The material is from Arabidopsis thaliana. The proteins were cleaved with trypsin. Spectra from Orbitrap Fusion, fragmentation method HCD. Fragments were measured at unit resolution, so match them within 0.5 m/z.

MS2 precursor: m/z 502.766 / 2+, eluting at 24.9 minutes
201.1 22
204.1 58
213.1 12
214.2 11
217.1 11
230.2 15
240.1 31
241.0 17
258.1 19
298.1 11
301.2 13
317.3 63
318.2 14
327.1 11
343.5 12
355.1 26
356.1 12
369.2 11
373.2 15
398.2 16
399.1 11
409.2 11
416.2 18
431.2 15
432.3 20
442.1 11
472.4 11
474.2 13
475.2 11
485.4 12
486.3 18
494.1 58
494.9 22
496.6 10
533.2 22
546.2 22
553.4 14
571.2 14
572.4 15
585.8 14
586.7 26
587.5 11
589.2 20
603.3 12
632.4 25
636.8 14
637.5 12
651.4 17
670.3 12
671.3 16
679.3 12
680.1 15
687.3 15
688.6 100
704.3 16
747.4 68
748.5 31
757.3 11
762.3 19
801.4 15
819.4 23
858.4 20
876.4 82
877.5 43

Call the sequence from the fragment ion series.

Neutral precursor mass: 1003.517 Da, from m/z 502.766 at charge 2+.

Stepping through the y ions from the C-terminus, beginning from water plus a proton (19.018):
y2 204.1: +185.1 = tentatively A + N, or G + K/Q, order unknown
y3 317.3: +113.2 = L/I
y4 432.3: +115.0 = D
y5 533.2: +100.9 = T
y6 632.4: +99.2 = V
y7 747.4: +115.0 = D
y8 876.4: +129.0 = E
From the last y ion to the intact peptide (MH+): 128.1 = K/Q

Stepping through the b ions from the N-terminus, beginning from a proton (1.007):
b2 258.1: +257.1 = tentatively A + W, or E + K/Q, or R + T, order unknown
b3 373.2: +115.1 = D
b ion 801.4: +428.2 = a stretch of undetermined residues
b ion 858.4: +57.0 = G
Taking water and the last b ion from MH+ leaves 128.1 = K/Q

Match: KEDVTDLGK, calculated mass 1003.519 Da. Telling L from I or K from Q takes more than these masses.

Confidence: almost certain
Assigned peaks:
ion	m/z
y2	204.1
y3	317.3
y4	432.3
y5	533.2
y6	632.4
y7	747.4
y8	876.4
b2	258.1
b3	373.2
b7	801.4
b8	858.4
b2-H2O	240.1
b3-H2O	355.1
b6-H2O	670.3
b6-NH3	671.3
a2	230.2
parent-H2O 2+	494.1
y7 13C	748.5
y8 13C	877.5